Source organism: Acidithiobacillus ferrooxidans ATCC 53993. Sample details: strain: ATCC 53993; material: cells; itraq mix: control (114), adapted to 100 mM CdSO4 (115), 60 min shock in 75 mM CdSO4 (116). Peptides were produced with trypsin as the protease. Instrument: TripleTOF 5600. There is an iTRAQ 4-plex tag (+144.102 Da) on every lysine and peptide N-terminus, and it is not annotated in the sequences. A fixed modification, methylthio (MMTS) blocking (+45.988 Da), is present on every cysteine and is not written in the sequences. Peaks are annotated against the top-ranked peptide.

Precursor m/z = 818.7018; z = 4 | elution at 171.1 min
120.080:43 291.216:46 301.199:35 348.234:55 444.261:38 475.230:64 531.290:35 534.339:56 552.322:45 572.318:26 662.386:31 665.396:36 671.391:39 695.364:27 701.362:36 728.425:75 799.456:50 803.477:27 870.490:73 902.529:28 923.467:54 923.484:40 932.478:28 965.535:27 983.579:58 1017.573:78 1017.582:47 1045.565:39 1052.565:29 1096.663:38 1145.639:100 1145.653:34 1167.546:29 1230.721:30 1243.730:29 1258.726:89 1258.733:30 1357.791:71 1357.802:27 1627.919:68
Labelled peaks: 662.39 is y(6), 965.54 is y(9) +GFV, 1052.57 is y(10) +S, 444.26 is b(3) +EIG, 572.32 is b(5) +AG, 701.36 is b(6) +E, 1045.57 is b(17)-17^2, 120.08 is imm(F)
Peptide: EIGAGEISYLPKPWGGYLSGFVATTTIR, 60%
Precursor neutral mass: 3270.778 Da
Probably mixed in: SLADKVDQLVVGGGIANTFILAAGHSVGK (4+, m/z 818.23): 291.22 is y(1), 531.29 is b(4), 534.34 is y(4), 799.46 is y(7), 870.49 is y(8), 983.58 is y(9), 1017.58 is b(7), 1096.66 is y(10), 1145.64 is b(8), 1243.73 is y(11), 1258.73 is b(9), 1357.80 is b(10)